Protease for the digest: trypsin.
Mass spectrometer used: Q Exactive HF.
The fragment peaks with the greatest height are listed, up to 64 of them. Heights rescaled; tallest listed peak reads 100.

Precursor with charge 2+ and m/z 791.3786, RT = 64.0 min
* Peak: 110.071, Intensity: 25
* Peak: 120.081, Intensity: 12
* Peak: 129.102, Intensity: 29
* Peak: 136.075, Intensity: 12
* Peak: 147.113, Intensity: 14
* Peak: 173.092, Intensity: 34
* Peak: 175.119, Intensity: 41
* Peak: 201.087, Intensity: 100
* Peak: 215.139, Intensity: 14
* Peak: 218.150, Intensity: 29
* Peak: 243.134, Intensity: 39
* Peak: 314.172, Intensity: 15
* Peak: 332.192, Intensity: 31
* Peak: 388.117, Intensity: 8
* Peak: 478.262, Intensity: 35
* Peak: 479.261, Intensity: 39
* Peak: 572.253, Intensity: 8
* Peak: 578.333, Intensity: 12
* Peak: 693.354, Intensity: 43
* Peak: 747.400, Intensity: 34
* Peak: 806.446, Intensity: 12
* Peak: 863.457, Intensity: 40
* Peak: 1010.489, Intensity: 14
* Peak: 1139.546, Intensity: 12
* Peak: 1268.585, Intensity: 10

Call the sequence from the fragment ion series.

The precursor ion (m/z 791.3786, charge 2+) has a neutral mass of 1580.743 Da.

Reading from the C-terminal end, the y series starts at water plus a proton (19.018):
y1 147.113: +128.095 = K
y2 218.150: +71.037 = A
y3 332.192: +114.042 = N
y4 479.261: +147.069 = F
y5 578.333: +99.072 = V
y6 693.354: +115.021 = D
y7 806.446: +113.092 = L/I
y8 863.457: +57.011 = G
y9 1010.489: +147.032 = M(+15.99)
y10 1139.546: +129.057 = E
y11 1268.585: +129.039 = E
Whole peptide (MH+) minus the last y ion: 313.16 = unidentified residues

b series from the N-terminal end, starting value H+ (1.007):
b2 201.087: +200.080 = perhaps A + E (order unknown)
b3 314.172: +113.085 = L/I
b5 572.253: +258.081 = a mass that would fit E + E

What the steps support is [200.080 Da]LEEM(+15.99)GLDVFNAK; they leave the rest open. L = Leu or Ile.

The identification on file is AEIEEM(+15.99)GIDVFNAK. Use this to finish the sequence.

200.080 = AE (calculated 200.080)
Peptide mass: 1580.739 Da (calculated).

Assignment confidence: secure
Interpreted peaks: 120.08 -> imm(F), 129.10 -> y1-H2O, 147.11 -> y1, 173.09 -> a2, 201.09 -> b2, 215.14 -> internal-EI-CO, 218.15 -> y2, 243.13 -> internal-EI, 314.17 -> b3, 332.19 -> y3, 479.26 -> y4, 572.25 -> b5, 578.33 -> y5, 693.35 -> y6, 806.45 -> y7, 863.46 -> y8, 1010.49 -> y9, 1139.55 -> y10, 1268.59 -> y11